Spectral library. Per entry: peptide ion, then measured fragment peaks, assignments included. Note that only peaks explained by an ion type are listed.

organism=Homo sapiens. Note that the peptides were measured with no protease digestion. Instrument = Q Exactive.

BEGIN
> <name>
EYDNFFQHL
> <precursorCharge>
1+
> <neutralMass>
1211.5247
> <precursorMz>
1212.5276
#mz,int,Annotation
84.044,68,immonium E-H2O
86.097,119,immonium L/I
101.071,54,immonium Q
110.071,739,immonium H
120.081,245,immonium F
136.076,153,immonium Y
230.077,182,int(DN)
234.123,82,int(NF-CO)
251.150,188,y2-H2O+
262.118,102,int(NF)
265.118,79,a2+
266.124,100,int(QH)
269.160,999,y2+
276.134,38,int(FQ)
293.112,45,b2+
377.145,168,int(DNF)
379.208,184,y3-H2O+
393.138,44,int(YDN)
397.218,67,y3+
408.140,60,b3+
409.187,64,int(NFF)
413.193,98,int(FQH)
504.171,103,b4-H2O+
505.157,72,b4-NH3+
522.186,65,b4+
524.213,40,int(DNFF)
544.290,88,y4+
641.259,75,a5+
651.239,222,b5-H2O+
652.229,92,b5-NH3+
669.251,184,b5+
816.315,45,b6+
END
Confidence: 99%